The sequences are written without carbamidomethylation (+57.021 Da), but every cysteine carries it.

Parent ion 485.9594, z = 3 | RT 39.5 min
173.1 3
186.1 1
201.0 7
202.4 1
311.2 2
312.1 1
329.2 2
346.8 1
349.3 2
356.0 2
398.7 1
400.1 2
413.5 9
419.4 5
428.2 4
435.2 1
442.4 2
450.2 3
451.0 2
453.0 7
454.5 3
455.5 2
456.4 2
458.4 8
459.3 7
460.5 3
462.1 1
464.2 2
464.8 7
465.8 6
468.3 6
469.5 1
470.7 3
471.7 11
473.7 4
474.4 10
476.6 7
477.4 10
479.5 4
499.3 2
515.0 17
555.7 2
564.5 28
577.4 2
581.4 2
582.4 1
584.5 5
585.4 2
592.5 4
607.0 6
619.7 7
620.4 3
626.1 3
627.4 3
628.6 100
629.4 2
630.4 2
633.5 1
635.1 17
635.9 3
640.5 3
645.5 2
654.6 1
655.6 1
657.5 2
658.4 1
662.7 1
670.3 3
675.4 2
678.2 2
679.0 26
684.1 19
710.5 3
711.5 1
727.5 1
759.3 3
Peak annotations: 759.3 (y7), 458.4 (y8^2), 515.0 (y9^2), 564.5 (y10^2), 628.6 (y11^2), 679.0 (y12^2), 201.0 (b2), 428.2 (b4), 173.1 (a2), 413.5 (b7^2 or y11-H2O^3)
Best match: VTQVLREK[Carbamyl]GVVGK
Probability correct: 0.90
PTMs: carbamylation on K8
Formula: C63H114N20O19
Error: -0.4 ppm
Bonds covered: 6 of 12
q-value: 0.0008
Residues the ladder does not order: E7-K13

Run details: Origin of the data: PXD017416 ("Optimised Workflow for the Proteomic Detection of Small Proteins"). In terms of species, the sample is from Bacillus subtilis subsp. subtilis str. 168. Recorded for this sample: strain: 168 trp+; material: cells; extract: Lys-C digest; method: LTQ Orbitrap Elite, CID. Ions fragmented via CID. MS2 resolution: low (0.5 m/z tolerance).